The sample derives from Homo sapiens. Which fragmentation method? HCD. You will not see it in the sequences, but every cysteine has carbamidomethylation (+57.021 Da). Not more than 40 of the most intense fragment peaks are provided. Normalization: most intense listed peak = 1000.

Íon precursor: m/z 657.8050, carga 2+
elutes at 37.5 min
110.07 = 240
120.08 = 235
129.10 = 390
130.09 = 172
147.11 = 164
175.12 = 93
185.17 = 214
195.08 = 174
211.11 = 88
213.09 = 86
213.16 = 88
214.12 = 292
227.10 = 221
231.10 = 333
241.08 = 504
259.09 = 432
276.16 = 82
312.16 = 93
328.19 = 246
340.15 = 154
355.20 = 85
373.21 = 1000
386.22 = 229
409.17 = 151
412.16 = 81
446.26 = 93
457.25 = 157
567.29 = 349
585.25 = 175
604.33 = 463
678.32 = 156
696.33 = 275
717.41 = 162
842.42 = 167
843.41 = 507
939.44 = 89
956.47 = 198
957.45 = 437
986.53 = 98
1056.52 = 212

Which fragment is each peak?
mz,ion
147.11,y1
276.16,y2
373.21,y3
567.29,y5
696.33,y6
843.41,y7
957.45,y8
1056.52,y9
259.09,b2
129.10,y1-H2O
130.09,y1-NH3
355.20,y3-H2O
678.32,y6-H2O
939.44,y8-H2O
241.08,b2-H2O
340.15,b3-H2O
231.10,a2
214.12,internal-VN
227.10,internal-PE
110.07,Imm-H
120.08,Imm-F

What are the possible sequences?
EEVNFQ[Deamidated]GHPEK
Confidence in the match: probable, 95%
Next best: none in contention

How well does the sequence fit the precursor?
Theoretical m/z 657.8017; mass error +5.1 ppm.